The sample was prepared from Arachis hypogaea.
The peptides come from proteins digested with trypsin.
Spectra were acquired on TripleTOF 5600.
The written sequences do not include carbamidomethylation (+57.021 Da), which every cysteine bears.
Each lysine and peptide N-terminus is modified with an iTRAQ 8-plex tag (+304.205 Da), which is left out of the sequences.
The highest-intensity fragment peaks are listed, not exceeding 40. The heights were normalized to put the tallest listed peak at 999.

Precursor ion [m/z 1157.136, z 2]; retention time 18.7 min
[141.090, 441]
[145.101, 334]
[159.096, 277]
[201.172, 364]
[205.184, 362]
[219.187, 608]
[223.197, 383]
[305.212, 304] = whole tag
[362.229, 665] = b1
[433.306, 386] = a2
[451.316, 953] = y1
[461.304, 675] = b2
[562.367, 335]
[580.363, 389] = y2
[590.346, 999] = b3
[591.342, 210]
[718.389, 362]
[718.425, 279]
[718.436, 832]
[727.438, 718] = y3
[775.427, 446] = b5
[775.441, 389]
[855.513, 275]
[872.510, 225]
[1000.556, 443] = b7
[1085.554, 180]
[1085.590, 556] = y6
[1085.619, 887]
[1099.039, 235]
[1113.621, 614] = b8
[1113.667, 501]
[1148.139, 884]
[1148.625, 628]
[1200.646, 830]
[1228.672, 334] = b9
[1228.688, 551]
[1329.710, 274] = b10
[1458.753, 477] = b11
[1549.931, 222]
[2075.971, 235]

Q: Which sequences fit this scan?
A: {"GVEQGPQIDTEQFEK": "99%"}

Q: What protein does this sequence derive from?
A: aldehyde dehydrogenase (NAD(+)) (Ahy_B01g054897, A0A445AUI1), residues 377 to 391.

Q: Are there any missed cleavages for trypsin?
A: The peptide contains none.

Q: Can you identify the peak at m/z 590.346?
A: The ion at m/z 590.346 is b3, corresponding to the first 3 residues (GVE), charge 1+.

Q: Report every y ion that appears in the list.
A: y1, y2, y3 and y6.